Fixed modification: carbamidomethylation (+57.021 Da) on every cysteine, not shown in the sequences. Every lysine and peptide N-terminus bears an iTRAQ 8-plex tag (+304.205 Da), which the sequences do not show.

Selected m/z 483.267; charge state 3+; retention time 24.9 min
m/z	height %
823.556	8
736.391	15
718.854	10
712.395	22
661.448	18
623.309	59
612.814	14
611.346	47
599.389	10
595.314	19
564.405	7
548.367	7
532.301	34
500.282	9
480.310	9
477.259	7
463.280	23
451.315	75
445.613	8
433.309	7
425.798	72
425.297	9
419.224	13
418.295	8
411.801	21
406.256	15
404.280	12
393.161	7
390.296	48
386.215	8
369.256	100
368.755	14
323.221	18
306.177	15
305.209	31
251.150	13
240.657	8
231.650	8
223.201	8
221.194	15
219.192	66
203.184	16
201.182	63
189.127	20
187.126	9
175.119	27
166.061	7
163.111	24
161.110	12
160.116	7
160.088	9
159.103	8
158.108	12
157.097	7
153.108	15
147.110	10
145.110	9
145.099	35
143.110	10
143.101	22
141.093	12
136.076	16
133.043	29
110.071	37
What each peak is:
451.315,y1
611.346,y2
306.177,y2^2+
712.395,y3
406.256,b1
463.280,b2
623.309,b3
736.391,b4
433.309,y1-H2O
595.314,a3
477.259,precursor-H2O^3+
133.043,imm C(cam)
305.209,intact tag
Peptide call: TGCLTCK (0.99)
Calculated monoisotopic mass: 1446.7784 Da
Bonds covered: 6 of 6
Order not fixed by the main ion series: none

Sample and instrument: The sample comes from Penaeus vannamei. Experimental condition: material: hepatopancreas; treatment: white spot syndrome virus infection; time: 12 h post infection. Proteins were subjected to digestion with trypsin. Acquired on Q Exactive HF.